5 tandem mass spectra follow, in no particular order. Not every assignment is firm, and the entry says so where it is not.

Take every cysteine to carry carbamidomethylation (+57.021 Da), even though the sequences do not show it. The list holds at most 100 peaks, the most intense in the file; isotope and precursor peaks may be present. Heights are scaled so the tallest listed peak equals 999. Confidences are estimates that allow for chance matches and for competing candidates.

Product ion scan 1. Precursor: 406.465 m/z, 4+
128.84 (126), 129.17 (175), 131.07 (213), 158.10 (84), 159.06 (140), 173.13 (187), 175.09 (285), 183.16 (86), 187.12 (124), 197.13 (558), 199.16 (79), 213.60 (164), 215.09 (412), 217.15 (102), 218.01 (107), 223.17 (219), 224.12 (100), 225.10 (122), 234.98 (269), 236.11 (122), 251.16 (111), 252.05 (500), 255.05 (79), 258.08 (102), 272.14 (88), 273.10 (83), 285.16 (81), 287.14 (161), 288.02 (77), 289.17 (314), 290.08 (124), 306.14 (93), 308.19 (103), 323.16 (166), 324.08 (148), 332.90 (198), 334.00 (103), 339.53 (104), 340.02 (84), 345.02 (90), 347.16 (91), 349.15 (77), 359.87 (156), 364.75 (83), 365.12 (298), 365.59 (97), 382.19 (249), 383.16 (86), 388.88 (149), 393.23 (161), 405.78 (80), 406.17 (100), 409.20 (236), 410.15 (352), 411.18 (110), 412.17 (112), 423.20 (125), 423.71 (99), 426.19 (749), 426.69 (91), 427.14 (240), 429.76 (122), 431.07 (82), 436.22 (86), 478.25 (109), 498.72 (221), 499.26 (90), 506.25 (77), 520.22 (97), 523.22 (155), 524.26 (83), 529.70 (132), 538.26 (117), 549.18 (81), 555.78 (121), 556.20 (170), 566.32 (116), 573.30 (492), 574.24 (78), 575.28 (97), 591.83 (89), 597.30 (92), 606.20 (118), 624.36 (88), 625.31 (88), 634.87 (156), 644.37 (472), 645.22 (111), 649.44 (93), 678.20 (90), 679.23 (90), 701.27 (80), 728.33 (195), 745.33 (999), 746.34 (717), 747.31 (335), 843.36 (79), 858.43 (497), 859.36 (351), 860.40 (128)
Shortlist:
- EIISANHLTAFHNR | 99%
Modifications: none | Molecular formula: C71H111N23O21 | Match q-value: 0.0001 | Precursor neutral mass: 1621.831 Da
Peak identities: 158.10 [y1-NH3+], 175.09 [y1+], 215.09 [a2+], 225.10 [b2-H2O+], 272.14 [y2-NH3+], 289.17 [y2+], 409.20 [y3-NH3+], 426.19 [y3+], 429.76 [y7++], 556.20 [y4-NH3+], 573.30 [y4+], 574.24 [y4+ M+1], 644.37 [y5+], 645.22 [y5+ M+1], 728.33 [y6-NH3+], 745.33 [y6+], 858.43 [y7+], 859.36 [y7+ M+1]

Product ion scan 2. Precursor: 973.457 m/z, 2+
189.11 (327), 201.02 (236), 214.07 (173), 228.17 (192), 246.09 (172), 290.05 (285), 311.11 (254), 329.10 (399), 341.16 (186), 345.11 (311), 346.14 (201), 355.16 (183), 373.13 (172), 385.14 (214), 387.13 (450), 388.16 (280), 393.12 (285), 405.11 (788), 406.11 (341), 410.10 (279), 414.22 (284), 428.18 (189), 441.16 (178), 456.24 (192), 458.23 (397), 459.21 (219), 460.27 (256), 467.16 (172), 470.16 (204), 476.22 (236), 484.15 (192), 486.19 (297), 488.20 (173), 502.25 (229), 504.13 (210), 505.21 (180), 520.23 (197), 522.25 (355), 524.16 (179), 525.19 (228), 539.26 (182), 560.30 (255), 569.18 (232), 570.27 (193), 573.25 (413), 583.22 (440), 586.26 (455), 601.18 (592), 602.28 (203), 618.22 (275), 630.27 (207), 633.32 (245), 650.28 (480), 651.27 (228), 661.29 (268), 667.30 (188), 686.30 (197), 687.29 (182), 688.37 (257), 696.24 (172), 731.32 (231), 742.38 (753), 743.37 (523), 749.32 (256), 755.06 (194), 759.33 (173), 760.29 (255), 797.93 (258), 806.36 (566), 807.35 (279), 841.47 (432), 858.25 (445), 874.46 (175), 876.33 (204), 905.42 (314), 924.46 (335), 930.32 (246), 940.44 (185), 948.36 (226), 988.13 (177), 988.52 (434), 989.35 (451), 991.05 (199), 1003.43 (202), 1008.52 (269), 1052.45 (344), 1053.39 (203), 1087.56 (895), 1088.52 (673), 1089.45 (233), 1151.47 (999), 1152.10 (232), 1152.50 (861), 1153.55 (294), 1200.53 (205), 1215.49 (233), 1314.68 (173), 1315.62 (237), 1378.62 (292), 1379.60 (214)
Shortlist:
- MGTDVNIYM[Oxidation]VGVQEM[Oxidation]VK | 99%
Modifications: oxidation on M9 and oxidation on M15 | Molecular formula: C82H136N20O28S3 | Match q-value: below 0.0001 | Precursor neutral mass: 1944.899 Da
Peak identities: 189.11 [b2+], 228.17 [y2-H2O+], 246.09 [y2+], 290.05 [b3+], 387.13 [b4-H2O+], 393.12 [y3+], 405.11 [b4+], 476.22 [a5+], 486.19 [b5-H2O+], 504.13 [b5+], 522.25 [y4+], 601.18 [b6-NH3+], 602.28 [b6-NH3+ M+1], 618.22 [b6+], 650.28 [y5+], 651.27 [y5+ M+1], 731.32 [b7+], 749.32 [y6+], 806.36 [y7+], 807.35 [y7+ M+1], 876.33 [b8-H2O+], 905.42 [y8+], 1052.45 [y9+], 1053.39 [y9+ M+1], 1215.49 [y10+]

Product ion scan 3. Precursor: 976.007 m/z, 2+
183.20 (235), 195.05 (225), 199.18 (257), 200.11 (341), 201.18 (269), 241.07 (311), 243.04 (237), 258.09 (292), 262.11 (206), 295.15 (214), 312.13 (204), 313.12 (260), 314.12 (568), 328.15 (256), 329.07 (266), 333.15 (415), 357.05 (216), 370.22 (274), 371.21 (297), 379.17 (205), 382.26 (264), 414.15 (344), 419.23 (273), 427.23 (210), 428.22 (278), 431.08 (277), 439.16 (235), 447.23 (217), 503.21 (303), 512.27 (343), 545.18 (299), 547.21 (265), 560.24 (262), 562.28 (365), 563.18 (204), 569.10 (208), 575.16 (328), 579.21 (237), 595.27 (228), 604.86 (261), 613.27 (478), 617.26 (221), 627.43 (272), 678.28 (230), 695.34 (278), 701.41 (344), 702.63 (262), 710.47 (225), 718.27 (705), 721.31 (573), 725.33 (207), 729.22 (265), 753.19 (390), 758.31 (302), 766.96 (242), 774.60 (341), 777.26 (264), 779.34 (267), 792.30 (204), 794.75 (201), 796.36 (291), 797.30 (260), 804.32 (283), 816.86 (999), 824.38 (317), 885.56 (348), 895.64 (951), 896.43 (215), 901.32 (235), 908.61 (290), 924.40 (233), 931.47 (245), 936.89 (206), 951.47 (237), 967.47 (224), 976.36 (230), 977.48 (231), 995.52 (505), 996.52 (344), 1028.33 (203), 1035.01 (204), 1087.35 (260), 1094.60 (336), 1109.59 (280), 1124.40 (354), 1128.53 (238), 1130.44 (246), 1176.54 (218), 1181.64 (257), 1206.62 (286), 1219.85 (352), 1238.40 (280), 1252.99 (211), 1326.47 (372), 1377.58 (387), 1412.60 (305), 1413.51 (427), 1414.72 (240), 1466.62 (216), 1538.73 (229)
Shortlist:
- LAQTAYPWQYNQGILGK | 65%
- something unlisted | 35%
Precursor neutral mass: 1949.999 Da
Peak identities: 295.15 [b3-H2O+], 313.12 [b3+], 414.15 [b4+], 729.22 [y7+], 931.47 [b8+], 1206.62 [y10+], 1466.62 [y12+]

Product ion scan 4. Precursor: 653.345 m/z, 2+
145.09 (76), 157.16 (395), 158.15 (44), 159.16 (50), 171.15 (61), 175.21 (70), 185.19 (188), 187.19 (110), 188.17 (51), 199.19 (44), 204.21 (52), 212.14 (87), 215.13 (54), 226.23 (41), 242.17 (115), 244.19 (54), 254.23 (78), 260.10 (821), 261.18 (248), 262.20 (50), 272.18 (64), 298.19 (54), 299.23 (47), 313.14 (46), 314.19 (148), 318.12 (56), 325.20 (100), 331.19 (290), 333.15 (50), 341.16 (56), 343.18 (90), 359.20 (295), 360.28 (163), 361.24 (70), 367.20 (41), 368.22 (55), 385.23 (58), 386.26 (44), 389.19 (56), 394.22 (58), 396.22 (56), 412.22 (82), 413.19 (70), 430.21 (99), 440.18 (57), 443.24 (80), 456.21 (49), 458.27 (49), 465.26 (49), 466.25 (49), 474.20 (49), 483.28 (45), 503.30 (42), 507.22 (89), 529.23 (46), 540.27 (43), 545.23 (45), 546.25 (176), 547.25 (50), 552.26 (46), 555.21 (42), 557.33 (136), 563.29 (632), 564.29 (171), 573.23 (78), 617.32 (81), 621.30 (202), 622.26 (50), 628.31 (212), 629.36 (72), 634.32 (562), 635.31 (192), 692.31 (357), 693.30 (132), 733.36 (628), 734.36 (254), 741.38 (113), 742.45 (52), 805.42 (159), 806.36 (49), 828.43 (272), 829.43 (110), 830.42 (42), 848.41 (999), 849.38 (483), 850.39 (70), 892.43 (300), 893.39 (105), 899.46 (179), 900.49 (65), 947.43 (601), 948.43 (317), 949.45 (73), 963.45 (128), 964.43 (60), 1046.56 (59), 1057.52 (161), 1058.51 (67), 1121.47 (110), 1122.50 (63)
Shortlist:
- ALGTASLANM[Oxidation]VGGK | 99%
Modifications: oxidation on M10 | Molecular formula: C54H96N16O19S | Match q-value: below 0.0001 | Precursor neutral mass: 1304.675 Da
Peak identities: 157.16 [a2+], 185.19 [b2+], 187.19 [y2-NH3+], 204.21 [y2+], 242.17 [b3+], 244.19 [y3-NH3+], 261.18 [y3+], 325.20 [b4-H2O+], 343.18 [b4+], 360.28 [y4+], 396.22 [b5-H2O+], 483.28 [b6-H2O+], 507.22 [y5+], 621.30 [y6+], 622.26 [y6+ M+1], 692.31 [y7+], 693.30 [y7+ M+1], 805.42 [y8+], 806.36 [y8+ M+1], 892.43 [y9+], 893.39 [y9+ M+1], 963.45 [y10+], 964.43 [y10+ M+1], 1046.56 [y11-H2O+], 1121.47 [y12+], 1122.50 [y12+ M+1]

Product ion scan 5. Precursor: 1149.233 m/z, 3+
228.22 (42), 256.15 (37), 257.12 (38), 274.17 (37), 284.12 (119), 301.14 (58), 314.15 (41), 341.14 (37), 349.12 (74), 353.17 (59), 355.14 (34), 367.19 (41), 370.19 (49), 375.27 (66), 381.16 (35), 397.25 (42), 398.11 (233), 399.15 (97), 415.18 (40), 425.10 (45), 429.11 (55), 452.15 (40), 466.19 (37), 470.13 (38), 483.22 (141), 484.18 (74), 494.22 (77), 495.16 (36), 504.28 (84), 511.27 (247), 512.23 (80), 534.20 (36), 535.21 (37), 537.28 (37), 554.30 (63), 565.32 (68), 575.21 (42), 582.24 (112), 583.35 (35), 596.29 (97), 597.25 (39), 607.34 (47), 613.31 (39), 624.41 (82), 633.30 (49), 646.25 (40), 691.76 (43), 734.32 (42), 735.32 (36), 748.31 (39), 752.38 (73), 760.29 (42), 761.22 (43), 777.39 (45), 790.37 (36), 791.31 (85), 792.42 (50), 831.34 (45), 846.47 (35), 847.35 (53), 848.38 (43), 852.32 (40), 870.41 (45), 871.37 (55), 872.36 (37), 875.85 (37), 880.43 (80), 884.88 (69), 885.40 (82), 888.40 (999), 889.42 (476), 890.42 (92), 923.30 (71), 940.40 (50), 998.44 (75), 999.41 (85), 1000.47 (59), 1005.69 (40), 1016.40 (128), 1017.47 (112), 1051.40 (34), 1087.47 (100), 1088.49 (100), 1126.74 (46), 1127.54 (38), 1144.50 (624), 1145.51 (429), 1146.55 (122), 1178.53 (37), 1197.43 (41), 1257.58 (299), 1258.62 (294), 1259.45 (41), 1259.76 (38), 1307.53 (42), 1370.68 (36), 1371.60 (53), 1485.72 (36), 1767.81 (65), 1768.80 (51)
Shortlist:
- FSNWGGQYQQQGIIAPGENILGAQPGTEETVR | 99%
Modifications: none | Molecular formula: C151H229N43O50 | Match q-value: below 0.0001 | Precursor neutral mass: 3444.677 Da
Peak identities: 256.15 [y2-H2O+], 257.12 [y2-NH3+], 274.17 [y2+], 349.12 [b3+], 375.27 [y3+], 504.28 [y4+], 535.21 [b4+], 575.21 [b5-NH3+], 633.30 [y5+], 734.32 [y6+], 760.29 [b7-NH3+], 777.39 [b7+], 791.31 [y7+], 792.42 [y7+ M+1], 870.41 [y8-H2O+], 871.37 [y8-NH3+], 872.36 [y8-NH3+ M+1], 888.40 [y8+], 889.42 [y8+ M+1], 923.30 [b8-NH3+], 940.40 [b8+], 998.44 [y9-H2O+], 999.41 [y9-NH3+], 1000.47 [y9-NH3+ M+1], 1016.40 [y9+], 1051.40 [b9-NH3+], 1087.47 [y10+], 1144.50 [y11+], 1145.51 [y11+ M+1], 1178.53 [b10-H2O+], 1257.58 [y12+], 1258.62 [y12+ M+1], 1307.53 [b11-NH3+], 1370.68 [y13+], 1767.81 [y17+], 1768.80 [y17+ M+1]

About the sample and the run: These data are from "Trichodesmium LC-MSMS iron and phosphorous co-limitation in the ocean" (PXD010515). The sample was prepared from Trichodesmium erythraeum IMS101. Conditions of this sample: strain: IMS101. The enzyme used for digestion was trypsin. Measured on Orbitrap Fusion. Fragment masses are of low resolution, good to about 0.5 m/z.